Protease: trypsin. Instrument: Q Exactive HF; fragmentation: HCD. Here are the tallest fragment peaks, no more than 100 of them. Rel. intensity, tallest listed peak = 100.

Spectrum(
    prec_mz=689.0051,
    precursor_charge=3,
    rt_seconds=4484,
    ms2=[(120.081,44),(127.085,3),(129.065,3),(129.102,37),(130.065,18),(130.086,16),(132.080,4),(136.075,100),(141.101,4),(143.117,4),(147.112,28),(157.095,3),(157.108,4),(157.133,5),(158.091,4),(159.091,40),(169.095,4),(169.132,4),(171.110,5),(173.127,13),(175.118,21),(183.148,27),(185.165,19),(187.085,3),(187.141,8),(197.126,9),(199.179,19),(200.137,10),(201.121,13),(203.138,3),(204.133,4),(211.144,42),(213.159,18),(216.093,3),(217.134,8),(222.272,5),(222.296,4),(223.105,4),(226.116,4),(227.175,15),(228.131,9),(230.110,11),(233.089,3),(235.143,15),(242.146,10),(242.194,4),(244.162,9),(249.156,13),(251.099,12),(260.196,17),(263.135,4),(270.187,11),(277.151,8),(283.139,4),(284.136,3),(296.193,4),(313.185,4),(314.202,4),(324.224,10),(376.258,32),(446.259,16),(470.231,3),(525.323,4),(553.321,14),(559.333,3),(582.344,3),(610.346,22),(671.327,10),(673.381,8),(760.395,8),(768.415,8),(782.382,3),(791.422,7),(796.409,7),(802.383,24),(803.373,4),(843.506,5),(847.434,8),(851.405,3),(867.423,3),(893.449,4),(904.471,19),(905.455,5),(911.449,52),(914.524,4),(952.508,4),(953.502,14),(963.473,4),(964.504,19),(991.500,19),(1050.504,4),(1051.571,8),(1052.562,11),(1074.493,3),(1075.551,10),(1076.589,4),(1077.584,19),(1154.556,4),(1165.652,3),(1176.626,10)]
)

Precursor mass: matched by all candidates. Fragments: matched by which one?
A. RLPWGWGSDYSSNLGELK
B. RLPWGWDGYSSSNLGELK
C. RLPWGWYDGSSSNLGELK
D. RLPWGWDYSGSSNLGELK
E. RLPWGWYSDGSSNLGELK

Candidate D, RLPWGWDYSGSSNLGELK. b and y ion matches: 7 for A, 9 for B, 8 for C, 11 for D and 8 for E.

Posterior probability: 99%
Explained peaks: [(127.085, "b2-NH3 2+"), (129.102, "y1-H2O"), (130.086, "y1-NH3"), (136.075, "imm Y"), (147.112, "y1"), (159.091, "imm W"), (175.118, "b3-H2O 2+"), (242.194, "a2"), (260.196, "y2"), (270.187, "b2"), (446.259, "y4"), (525.323, "a4"), (553.321, "b4"), (559.333, "y5"), (582.344, "a5"), (610.346, "b5"), (673.381, "y6"), (796.409, "b6"), (847.434, "y8"), (893.449, "b7-H2O"), (904.471, "y9"), (911.449, "b7"), (991.500, "y10"), (1074.493, "b8"), (1154.556, "y11")]